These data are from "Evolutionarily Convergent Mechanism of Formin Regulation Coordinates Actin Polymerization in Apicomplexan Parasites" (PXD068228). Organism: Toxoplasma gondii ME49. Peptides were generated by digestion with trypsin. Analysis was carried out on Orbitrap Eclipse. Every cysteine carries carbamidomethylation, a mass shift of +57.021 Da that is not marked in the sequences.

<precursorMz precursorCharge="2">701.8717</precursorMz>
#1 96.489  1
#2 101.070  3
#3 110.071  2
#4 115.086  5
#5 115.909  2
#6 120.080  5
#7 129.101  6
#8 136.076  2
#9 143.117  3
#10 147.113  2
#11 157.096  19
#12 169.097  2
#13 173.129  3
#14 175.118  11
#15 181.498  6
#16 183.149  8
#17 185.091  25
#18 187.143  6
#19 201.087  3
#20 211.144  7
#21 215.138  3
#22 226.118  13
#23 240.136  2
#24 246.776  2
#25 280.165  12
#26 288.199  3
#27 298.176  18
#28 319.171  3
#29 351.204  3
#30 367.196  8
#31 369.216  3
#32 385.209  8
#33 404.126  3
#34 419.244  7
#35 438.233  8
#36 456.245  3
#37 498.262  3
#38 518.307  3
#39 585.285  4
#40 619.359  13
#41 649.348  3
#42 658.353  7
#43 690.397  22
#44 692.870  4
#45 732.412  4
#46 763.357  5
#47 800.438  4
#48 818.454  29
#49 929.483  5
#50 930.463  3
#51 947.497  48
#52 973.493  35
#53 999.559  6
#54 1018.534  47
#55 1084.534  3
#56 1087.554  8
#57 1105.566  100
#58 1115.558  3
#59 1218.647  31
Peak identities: y1+ = 175.118, y2+ = 288.199, y3+ = 419.244, y4+ = 518.307, y5+ = 619.359, y6+ = 690.397, y7+ = 818.454, y8+ = 947.497, y9+ = 1018.534, y10+ = 1105.566, y11+ = 1218.647, y12++ = 658.353, b2+ = 185.091, b3+ = 298.176, b4+ = 385.209, b5+ = 456.245, b6+ = 585.285, y7-H2O+ = 800.438, y8-H2O+ = 929.483, y8-NH3+ = 930.463, y10-H2O+ = 1087.554, y12-H2O++ = 649.348, b3-H2O+ = 280.165, b4-H2O+ = 367.196, b5-H2O+ = 438.233, a2+ = 157.096, p-H2O++ = 692.870, int(PL-CO) = 183.149, int(AE) = 201.087, int(PL) = 211.144, int(PLSA) = 369.216, imm. Q = 101.070
ID: SPLSAEQATVMIR
Chance of being right: 99%
Other contenders: nothing close
Mods: none | Formula: C59H103N17O20S | Theoretical neutral mass: 1401.7286 Da | Intensity explained: 78% | Bonds covered: 12 of 12 | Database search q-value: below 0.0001 | Measured neutral mass: 1401.729 Da | Stretches of unproven order: none